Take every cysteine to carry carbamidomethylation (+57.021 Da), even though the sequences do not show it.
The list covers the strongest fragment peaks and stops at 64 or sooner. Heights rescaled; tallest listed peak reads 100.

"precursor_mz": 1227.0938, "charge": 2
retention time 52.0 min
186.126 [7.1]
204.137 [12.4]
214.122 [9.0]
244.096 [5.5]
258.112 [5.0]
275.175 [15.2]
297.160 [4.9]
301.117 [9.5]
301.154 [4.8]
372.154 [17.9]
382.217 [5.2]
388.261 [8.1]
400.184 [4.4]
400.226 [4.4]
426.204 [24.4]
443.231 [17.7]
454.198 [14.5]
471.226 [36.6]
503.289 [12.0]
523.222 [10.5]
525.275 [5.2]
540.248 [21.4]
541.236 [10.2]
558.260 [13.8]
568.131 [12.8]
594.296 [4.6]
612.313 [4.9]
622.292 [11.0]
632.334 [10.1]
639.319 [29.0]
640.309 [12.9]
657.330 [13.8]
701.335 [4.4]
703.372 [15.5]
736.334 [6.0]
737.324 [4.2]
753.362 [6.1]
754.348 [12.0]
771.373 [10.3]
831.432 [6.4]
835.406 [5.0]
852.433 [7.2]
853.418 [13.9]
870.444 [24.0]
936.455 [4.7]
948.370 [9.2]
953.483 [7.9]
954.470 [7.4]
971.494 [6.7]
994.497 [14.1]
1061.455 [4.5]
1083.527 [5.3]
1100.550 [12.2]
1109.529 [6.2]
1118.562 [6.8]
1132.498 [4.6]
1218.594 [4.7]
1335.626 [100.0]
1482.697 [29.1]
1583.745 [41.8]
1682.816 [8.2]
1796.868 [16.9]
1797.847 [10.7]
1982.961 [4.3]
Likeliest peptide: AGENVSVNVTFPEDYQAEDLAGK
P(correct): 99%
Other candidates: none in contention
PTMs: none
Formula: C106H161N27O40
Calculated mass: 2452.1394 Da
Intensity explained: 81%
Protein: Trigger factor (tig, A0A1D2L5E3)
What each peak is:
* 1335.626 = y(12)
* 1583.745 = y(14)
* 471.226 = b(5)
* 1482.697 = y(13)
* 639.319 = b(7)-H2O
* 870.444 = b(9)
* 540.248 = b(6)-H2O
* 372.154 = b(4)
* 443.231 = a(5)
* 1796.868 = y(16)
* 703.372 = y(7)
* 275.175 = y(3)
* 454.198 = b(5)-NH3
* 994.497 = y(9)
* 853.418 = b(9)-NH3
* 558.260 = b(6)
* 657.330 = b(7)
* 640.309 = b(7)-NH3
* 204.137 = y(2)
* 1100.550 = b(11)-H2O
* 503.289 = y(5)
* 754.348 = b(8)-NH3
* 771.373 = b(8)
* 541.236 = b(6)-NH3
* 632.334 = y(6)
* 301.117 = internal GEN
* 214.122 = internal NV
* 1682.816 = y(15)
* 388.261 = y(4)
* 953.483 = b(10)-H2O
* 954.470 = b(10)-NH3
* 852.433 = b(9)-H2O
* 186.126 = y(2)-H2O
* 1118.562 = b(11)
* 971.494 = b(10)
* 831.432 = y(8)
* 1109.529 = y(10)
* 753.362 = b(8)-H2O
* 244.096 = internal EN
* 258.112 = b(3)
* 301.154 = internal NVS
* 400.226 = internal NVSV
* 1982.961 = y(18)

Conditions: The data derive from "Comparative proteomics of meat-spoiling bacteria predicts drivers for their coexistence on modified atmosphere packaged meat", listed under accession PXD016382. Experimental condition: material: bacterial cells; medium: meat simulation medium; time: exponential growth phase. Enzymatic digestion was performed using trypsin. Acquired on Q Exactive HF-X with HCD.